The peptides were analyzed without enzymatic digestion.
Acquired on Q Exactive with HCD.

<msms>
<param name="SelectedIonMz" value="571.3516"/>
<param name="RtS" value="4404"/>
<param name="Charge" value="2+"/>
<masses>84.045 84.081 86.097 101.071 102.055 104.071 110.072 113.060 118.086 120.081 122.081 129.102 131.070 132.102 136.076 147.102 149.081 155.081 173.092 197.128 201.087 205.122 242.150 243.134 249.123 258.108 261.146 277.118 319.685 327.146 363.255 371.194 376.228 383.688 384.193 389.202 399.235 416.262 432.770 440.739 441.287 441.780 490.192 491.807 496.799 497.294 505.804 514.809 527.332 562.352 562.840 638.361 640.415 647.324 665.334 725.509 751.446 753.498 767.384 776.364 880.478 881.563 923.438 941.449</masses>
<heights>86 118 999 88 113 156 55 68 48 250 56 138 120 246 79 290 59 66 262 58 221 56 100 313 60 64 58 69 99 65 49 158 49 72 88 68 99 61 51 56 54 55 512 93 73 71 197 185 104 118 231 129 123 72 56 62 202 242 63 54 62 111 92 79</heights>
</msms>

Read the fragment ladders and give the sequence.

Since the precursor at m/z 571.3516 has charge 2+, its neutral mass is 1140.689 Da.

From a start of water plus a proton (19.018), the y ions read from the C-terminal end:
y1 132.102: +113.084 = L/I
y2 261.146: +129.044 = E
y3 389.202: +128.056 = Q
Step from the final y ion to the whole peptide (MH+): 752.49 = an open gap

Start at 1.007 (a proton) and follow the b series from the N-terminus:
b ion 399.235: +398.228 = an open gap
b ion 527.332: +128.097 = K
b ion 640.415: +113.083 = L/I
b ion 753.498: +113.083 = L/I
b ion 881.563: +128.065 = Q
From the final b ion to the full peptide (MH+, water subtracted): 242.12 = a gap that fits E + L/I, or K + N (order open)

Reading, N- to C-terminus: [gap 398.228]KLLQEL (unresolved stretches are given as masses). Read L as L or I.

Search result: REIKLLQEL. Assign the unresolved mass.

- REI: calculated 398.228, observed 398.228
Its calculated mass is 1140.687 Da, and the precursor gives 1140.689.

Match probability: 85%
Other candidates: KRLELIQEL - 10%
Fragment assignments (top candidate):
86.097	immonium L/I
243.134	y2-H2O
132.102	y1
753.498	b6
562.840	p-NH3(2+)
505.804	b8(2+)
371.194	y3-H2O
640.415	b5
84.081	immonium K-NH3
562.352	p-H2O(2+)
102.055	immonium E
881.563	b7
527.332	b4
242.150	internal LQ
399.235	b3
101.071	immonium Q
84.045	immonium E-H2O
496.799	b8-H2O(2+)
497.294	b8-NH3(2+)
389.202	y3
258.108	internal QE
725.509	a6
261.146	y2
441.287	b7(2+)
432.770	b7-NH3(2+)